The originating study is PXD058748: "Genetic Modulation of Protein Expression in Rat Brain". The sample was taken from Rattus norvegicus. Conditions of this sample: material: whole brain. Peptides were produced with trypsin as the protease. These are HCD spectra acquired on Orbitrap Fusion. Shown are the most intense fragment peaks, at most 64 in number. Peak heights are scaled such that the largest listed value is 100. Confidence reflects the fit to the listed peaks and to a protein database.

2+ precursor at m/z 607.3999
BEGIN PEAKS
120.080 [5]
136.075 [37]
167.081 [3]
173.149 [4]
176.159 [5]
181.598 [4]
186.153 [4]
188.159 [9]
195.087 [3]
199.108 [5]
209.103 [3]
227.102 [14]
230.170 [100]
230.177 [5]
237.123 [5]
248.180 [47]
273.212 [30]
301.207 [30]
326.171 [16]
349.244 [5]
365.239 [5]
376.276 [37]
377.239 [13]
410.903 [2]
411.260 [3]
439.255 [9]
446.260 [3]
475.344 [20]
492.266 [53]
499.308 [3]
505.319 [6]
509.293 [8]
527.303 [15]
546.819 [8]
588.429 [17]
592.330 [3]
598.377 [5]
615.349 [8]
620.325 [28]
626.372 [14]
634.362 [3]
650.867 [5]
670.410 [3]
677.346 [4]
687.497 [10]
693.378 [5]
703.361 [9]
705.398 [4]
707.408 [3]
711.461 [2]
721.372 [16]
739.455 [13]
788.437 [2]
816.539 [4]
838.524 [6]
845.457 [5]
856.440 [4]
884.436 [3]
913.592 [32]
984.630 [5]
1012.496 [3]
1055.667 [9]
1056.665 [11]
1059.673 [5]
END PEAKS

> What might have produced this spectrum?
[TMT6plex]-APEVLVK[TMT6plex]
Assignment confidence: near certain, 99%

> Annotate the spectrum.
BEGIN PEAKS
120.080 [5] n/a
136.075 [37] n/a
167.081 [3] n/a
173.149 [4] n/a
176.159 [5] n/a
181.598 [4] n/a
186.153 [4] n/a
188.159 [9] n/a
195.087 [3] n/a
199.108 [5] n/a
209.103 [3] n/a
227.102 [14] n/a
230.170 [100] cleaved tag
230.177 [5] n/a
237.123 [5] n/a
248.180 [47] n/a
273.212 [30] a1
301.207 [30] b1
326.171 [16] internal PEV
349.244 [5] n/a
365.239 [5] n/a
376.276 [37] y1
377.239 [13] n/a
410.903 [2] n/a
411.260 [3] n/a
439.255 [9] internal PEVL
446.260 [3] n/a
475.344 [20] y2
492.266 [53] n/a
499.308 [3] a3
505.319 [6] n/a
509.293 [8] b3-H2O
527.303 [15] b3
546.819 [8] n/a
588.429 [17] y3
592.330 [3] n/a
598.377 [5] a4
615.349 [8] n/a
620.325 [28] n/a
626.372 [14] b4
634.362 [3] n/a
650.867 [5] n/a
670.410 [3] n/a
677.346 [4] n/a
687.497 [10] y4
693.378 [5] n/a
703.361 [9] n/a
705.398 [4] n/a
707.408 [3] n/a
711.461 [2] a5
721.372 [16] n/a
739.455 [13] b5
788.437 [2] n/a
816.539 [4] y5
838.524 [6] b6
845.457 [5] n/a
856.440 [4] n/a
884.436 [3] n/a
913.592 [32] y6
984.630 [5] n/a
1012.496 [3] n/a
1055.667 [9] n/a
1056.665 [11] n/a
1059.673 [5] n/a
END PEAKS